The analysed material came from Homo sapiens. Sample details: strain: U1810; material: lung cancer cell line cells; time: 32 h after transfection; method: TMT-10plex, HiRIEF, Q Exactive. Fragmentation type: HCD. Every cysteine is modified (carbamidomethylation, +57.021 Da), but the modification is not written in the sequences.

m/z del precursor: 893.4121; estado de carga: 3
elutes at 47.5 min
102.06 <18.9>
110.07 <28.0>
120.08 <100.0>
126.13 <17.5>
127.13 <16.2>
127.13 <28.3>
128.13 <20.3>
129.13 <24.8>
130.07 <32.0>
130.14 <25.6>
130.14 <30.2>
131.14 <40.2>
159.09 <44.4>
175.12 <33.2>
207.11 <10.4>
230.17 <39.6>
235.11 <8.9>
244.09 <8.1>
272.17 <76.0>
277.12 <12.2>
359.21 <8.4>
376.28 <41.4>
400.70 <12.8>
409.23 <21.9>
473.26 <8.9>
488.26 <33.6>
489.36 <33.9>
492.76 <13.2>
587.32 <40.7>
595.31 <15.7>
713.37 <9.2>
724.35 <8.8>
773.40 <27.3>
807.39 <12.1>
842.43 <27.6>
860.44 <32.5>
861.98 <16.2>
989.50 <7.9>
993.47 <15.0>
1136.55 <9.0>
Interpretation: TKEEVWSFEAGDLEWM[Oxidation]EWHPR, highly likely
Explained intensity: 38% | Bonds covered: 5 of 20 | Protein match: Angio-associated migratory cell protein (AAMP, Q13685) | Residues: 165-185 | Observed mass: 2677.214 Da | Order not fixed by the main ion series: T1-M16
What each peak is:
mz,ion
102.06,imm(E)
110.07,imm(H)
120.08,imm(F)
159.09,imm(W)
175.12,y1+
244.09,internal-AGD
272.17,y2+
409.23,y3+
595.31,y4+
724.35,y5+
807.39,y6-CH4SO+
993.47,y7-CH4SO+